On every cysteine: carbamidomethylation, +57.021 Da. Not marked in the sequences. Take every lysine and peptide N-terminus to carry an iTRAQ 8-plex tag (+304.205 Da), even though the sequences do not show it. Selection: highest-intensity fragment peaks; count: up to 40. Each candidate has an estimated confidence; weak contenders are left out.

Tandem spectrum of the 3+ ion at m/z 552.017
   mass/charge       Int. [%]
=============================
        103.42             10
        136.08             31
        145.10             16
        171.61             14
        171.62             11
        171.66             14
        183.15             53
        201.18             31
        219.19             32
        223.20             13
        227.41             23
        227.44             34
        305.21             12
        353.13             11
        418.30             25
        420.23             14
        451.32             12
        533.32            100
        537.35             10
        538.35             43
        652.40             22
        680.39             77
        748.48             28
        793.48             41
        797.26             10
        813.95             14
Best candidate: LDFLIPLSK
Estimated confidence: firm, 99%
Also possible: -
PTMs: only the fixed ones; Share of listed intensity explained: 50%; Stretches of unproven order: P6-L7
Labelled peaks:
ion	m/z
b1	418.30
y1	451.32
b2	533.32
y2	538.35
a3	652.40
b3	680.39
y4	748.48
b4	793.48

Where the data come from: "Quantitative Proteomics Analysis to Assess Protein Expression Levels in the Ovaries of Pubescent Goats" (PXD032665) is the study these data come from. Species: Capra hircus. Peptides were produced with trypsin as the protease. Measurements were performed with Q Exactive HF as the instrument.